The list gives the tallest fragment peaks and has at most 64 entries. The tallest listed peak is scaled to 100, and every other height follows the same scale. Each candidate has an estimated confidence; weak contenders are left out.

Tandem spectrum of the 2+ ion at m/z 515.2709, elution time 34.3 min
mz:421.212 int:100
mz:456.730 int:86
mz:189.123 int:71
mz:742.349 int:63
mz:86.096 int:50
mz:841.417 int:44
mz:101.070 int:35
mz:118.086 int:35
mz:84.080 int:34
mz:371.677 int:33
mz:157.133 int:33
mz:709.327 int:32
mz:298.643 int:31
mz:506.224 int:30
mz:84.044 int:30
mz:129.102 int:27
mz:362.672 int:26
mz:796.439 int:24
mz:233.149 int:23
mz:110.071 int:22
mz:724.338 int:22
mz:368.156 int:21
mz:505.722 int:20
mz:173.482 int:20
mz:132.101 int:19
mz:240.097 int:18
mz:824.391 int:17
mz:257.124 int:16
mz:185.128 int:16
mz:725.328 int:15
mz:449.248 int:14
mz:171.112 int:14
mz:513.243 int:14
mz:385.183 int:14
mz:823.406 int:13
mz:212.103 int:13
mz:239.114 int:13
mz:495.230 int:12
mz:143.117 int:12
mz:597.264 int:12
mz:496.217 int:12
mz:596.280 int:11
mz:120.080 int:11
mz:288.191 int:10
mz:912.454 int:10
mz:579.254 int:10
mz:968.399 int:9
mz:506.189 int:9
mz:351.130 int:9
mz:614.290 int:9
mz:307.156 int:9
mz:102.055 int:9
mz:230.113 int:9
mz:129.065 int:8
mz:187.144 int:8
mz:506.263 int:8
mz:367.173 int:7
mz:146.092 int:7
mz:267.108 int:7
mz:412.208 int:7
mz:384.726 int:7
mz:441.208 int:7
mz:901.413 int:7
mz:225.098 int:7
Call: QQQQTQVAV
P(correct): 99%
Mods: none
Theoretical neutral mass: 1028.5251 Da
Bonds covered: 7 of 8
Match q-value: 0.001
Precursor neutral mass: 1028.527 Da
Peaks accounted for: 84.044: immonium Q-NH3, 101.070: a1, 118.086: y1, 171.112: y2-H2O, 189.123: y2, 239.114: b2-H2O, 240.097: b2-NH3, 257.124: b2, 288.191: y3, 367.173: b3-H2O, 368.156: b3-NH3, 385.183: b3, 495.230: b4-H2O, 496.217: b4-NH3, 506.263: parent-H2O^2, 513.243: b4, 596.280: b5-H2O, 597.264: b5-NH3, 614.290: b5, 724.338: b6-H2O, 725.328: b6-NH3, 742.349: b6, 823.406: b7-H2O, 824.391: b7-NH3, 841.417: b7, 912.454: b8

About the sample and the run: This one is from Homo sapiens. Recorded for this sample: run type: fraction series; strain: SK-N-MC expressing HLA-A*02:01; material: cells; health: Ewing sarcoma; treatment: interferon gamma; dose: 100 IU/mL; time: 24 h; extract: HLA class I peptides (bb7.2 immunoprecipitation); fraction: 9. Enzyme: none (no digestion step). Data were collected with HCD fragmentation on Orbitrap Fusion.